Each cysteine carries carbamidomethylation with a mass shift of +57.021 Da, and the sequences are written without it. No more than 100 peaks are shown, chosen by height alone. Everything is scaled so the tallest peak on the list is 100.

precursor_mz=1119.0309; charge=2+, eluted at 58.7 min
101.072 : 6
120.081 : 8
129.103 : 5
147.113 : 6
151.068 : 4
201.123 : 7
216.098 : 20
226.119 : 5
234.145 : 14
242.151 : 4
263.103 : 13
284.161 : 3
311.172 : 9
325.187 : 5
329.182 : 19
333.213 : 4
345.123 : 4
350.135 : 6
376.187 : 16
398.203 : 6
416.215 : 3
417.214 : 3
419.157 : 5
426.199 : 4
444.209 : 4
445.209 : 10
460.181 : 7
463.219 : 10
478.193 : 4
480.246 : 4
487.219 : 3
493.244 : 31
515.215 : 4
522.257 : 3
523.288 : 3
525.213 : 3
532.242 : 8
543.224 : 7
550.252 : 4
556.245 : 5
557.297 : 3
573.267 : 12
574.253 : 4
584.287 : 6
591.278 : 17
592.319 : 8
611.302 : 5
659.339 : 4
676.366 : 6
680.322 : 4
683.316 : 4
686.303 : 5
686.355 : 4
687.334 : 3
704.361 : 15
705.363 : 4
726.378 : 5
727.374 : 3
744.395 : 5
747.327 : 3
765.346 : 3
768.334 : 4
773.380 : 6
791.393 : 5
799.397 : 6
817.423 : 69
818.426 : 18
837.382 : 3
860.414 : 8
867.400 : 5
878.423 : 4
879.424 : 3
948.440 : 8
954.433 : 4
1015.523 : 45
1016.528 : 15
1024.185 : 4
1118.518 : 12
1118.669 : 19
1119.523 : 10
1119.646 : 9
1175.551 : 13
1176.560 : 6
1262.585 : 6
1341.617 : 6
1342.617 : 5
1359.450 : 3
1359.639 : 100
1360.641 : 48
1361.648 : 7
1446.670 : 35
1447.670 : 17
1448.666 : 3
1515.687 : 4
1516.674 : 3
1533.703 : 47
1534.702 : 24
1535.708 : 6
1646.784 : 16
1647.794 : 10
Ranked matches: {"FDISQLSSPSCPTPQVCVSK": "secure, 99%"}
Modifications: only the fixed ones
Chemical formula: C95H153N25O33S2
Calculated monoisotopic mass: 2236.0504 Da
Explained intensity: 79%
Cleavages seen: 15 of 19
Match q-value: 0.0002
Peaks accounted for: 1359.639 is y12; 817.423 is y7; 1360.641 is y12+i; 1533.703 is y14; 1015.523 is y9; 1446.670 is y13; 493.244 is y4; 1534.702 is y14+i; 216.098 is int SQ; 329.182 is int ISQ; 818.426 is y7+i; 1447.670 is y13+i; 591.278 is b5; 376.187 is b3; 1646.784 is y15; 1016.528 is y9+i; 704.361 is b6; 234.145 is y2; 1175.551 is y10; 263.103 is b2; 573.267 is b5-H2O; 445.209 is b4-H2O; 1647.794 is y15+i; 463.219 is b4; 311.172 is int ISQ-H2O; 860.414 is b8-H2O; 120.081 is immonium F; 201.123 is int IS; 1361.648 is y12+2i; 543.224 is int PSCPT; 1535.708 is y14+2i; 101.072 is immonium Q; 1176.560 is y10+i; 1341.617 is y12-H2O; 773.380 is b7-H2O; 1262.585 is y11; 147.113 is y1; 584.287 is int PQVCV; 676.366 is a6; 129.103 is y1-H2O; 791.393 is b7; 325.187 is int PQV; 1342.617 is y12-H2O+i; 226.119 is int PQ; 574.253 is b5-NH3; 444.209 is int DISQ; 705.363 is b6+i; 878.423 is b8; 242.151 is int QL; 333.213 is y3; 686.355 is b6-H2O; 680.322 is y12^2; 345.123 is int PSC; 683.316 is int PTPQVC; 1515.687 is y14-H2O; 687.334 is b6-NH3; 1448.666 is y13+2i; 523.288 is int PTPQV; 416.215 is int SQLS; 879.424 is b8+i

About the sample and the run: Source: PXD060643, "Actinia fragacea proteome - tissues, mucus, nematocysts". Organism of origin: Actinia fragacea. Sample conditions: extract: SDT buffer protein extract, trypsin digest. Digestion was done with trypsin. Fragment spectra were generated by HCD and measured on Q Exactive HF.